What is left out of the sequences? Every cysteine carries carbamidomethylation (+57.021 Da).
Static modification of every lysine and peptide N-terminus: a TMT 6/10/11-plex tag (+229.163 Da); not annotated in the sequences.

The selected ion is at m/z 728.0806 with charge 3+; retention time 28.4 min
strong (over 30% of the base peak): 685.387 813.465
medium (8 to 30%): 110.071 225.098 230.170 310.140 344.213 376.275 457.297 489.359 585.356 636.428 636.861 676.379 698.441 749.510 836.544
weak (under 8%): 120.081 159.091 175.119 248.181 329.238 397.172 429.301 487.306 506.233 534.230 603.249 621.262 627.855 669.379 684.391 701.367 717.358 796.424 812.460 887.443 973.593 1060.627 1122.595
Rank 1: NLQLDPPDSHSLFLK, probability 99%
Calculated mass: 2181.2199 Da; Precursor mass error: +0.0 ppm; Share of listed intensity explained: 88%; Backbone bonds with an ion: 13 of 14; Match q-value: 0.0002; Source protein: Crystallin zeta like 1 (CRYZL1, A0A8V0YEC1); Location: 280-294; Taxon: Gallus gallus
Identified fragments:
b5 813.465
y10^2+ 685.387
y5 836.544
y1 376.275
y3 636.428
imm(H) 110.071
cleaved tag 230.170
y2 489.359
b3 585.356
y4 749.510
y10-H2O^2+ 676.379
b1 344.213
b4 698.441
y9^2+ 636.861
internal SH 225.098
b2 457.297
internal DPP 310.140
internal PPDS 397.172
b8 1122.595
a2 429.301
y6^2+ 487.306
internal PPDSH 534.230
imm(F) 120.081
internal PPDSHS 621.262
y9-H2O^2+ 627.855
y7 1060.627
b11^2+ 717.358

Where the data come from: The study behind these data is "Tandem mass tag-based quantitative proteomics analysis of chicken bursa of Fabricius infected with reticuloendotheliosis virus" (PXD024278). Organism(s): Gallus gallus. Experimental condition: strain: specific-pathogen-free chicken; material: bursa of Fabricius; fraction: 5. Protein cleavage by trypsin. MS2 spectra: HCD, acquired on Q Exactive Plus.